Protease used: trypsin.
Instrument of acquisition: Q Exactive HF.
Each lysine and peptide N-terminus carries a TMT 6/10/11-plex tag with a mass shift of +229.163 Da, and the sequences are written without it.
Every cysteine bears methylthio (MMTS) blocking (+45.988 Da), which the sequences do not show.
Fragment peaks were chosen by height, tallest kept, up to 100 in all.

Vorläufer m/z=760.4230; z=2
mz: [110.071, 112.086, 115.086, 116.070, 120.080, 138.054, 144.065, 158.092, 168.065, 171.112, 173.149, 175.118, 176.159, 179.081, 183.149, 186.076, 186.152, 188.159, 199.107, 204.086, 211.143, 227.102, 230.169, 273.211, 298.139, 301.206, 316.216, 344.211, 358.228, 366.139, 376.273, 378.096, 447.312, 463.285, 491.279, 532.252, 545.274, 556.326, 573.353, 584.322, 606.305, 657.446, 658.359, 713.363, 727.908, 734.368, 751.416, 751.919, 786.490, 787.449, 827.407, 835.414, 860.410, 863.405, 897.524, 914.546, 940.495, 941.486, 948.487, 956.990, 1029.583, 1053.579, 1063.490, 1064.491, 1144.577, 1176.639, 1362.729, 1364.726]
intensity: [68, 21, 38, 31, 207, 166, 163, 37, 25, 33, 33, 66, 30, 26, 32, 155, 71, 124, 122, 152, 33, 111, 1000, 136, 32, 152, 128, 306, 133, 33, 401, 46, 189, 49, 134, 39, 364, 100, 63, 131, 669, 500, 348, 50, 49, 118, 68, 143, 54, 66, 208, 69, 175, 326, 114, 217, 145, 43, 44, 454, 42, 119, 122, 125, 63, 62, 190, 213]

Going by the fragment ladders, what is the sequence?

The precursor ion (m/z 760.4230, charge 2+) has a neutral mass of 1518.831 Da.

y-ion ladder, read starting at the C-terminus, from H2O plus a proton (19.018):
y1 376.273: +357.255 = K(+229.16)
y2 447.312: +71.039 = A
y4 657.446: +210.134 = a gap that may be L/I + P (this step gives no order)
y5 786.490: +129.044 = E
y6 914.546: +128.056 = Q
y8 1176.639: +262.093 = a gap that may be C(+45.99) + L/I, or D + F, or M + M (this step gives no order)
The gap from the last y ion to the whole peptide (MH+) is 343.20, which corresponds to N with the terminal +229.16

From a start of one proton (1.007), the b ions read from the N-terminal end:
b1 344.211: +343.204 = N with the terminal +229.16
b2 491.279: +147.068 = F
b3 606.305: +115.026 = D
b4 734.368: +128.063 = Q
b5 863.405: +129.037 = E
b(n) 1144.577: +281.172 = a gap, not read here
What remains between the final b ion and the whole peptide (MH+, less water)? 357.25 = K(+229.16)

Partial sequence: NFDQE<210.134>AK.

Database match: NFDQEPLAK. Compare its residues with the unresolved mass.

210.134 Da is PL, whose residues add up to 210.137.
Peptide mass: 1518.845 Da (calculated).

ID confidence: 99%
Assignments: immonium F at 120.080, cleaved tag at 230.169, a1 at 316.216, b1 at 344.211, y1 at 376.273, y2 at 447.312, a2 at 463.285, b2 at 491.279, b3 at 606.305, y4 at 657.446, b4 at 734.368, precursor-H2O^2 at 751.416, precursor-NH3^2 at 751.919, y5 at 786.490, a5 at 835.414, b5 at 863.405, y6-NH3 at 897.524, y6 at 914.546, b8 at 1144.577, y8 at 1176.639